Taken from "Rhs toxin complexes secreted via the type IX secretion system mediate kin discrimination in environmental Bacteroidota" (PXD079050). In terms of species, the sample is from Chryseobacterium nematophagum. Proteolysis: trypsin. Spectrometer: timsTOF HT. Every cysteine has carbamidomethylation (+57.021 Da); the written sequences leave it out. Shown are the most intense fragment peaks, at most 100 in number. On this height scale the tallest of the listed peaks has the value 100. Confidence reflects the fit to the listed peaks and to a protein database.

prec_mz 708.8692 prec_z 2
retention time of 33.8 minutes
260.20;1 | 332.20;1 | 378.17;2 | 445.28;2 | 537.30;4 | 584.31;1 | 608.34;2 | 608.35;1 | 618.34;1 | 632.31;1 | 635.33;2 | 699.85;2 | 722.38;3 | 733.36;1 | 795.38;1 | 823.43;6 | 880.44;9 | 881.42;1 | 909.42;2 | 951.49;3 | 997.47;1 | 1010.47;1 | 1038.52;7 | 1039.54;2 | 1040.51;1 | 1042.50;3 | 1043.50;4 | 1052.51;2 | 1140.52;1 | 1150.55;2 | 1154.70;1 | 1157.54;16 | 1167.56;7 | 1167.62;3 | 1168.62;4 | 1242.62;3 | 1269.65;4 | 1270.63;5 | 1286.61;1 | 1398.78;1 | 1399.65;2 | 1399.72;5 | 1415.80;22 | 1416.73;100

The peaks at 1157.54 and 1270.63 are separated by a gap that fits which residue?
The gap equals 113.09 and corresponds to leucine or isoleucine (L/I), which has a residue mass of 113.08.

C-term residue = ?
Lysine, symbol K.

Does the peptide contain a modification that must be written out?
None.

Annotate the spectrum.
260.20 y2 +IK
537.30 y4 +YN
1168.62 y9
1269.65 y10 +T
635.33 y10++
618.34 b5
880.44 b7 +FD
1043.50 b8 +Y
1157.54 b9 +N
1270.63 b10 +I
1052.51 y8-NH3
1140.52 b9-NH3
1242.62 a10
699.85 p-H2O++
1416.73 p

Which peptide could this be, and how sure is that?
* FTVNRFDYNIK (confidence 99%)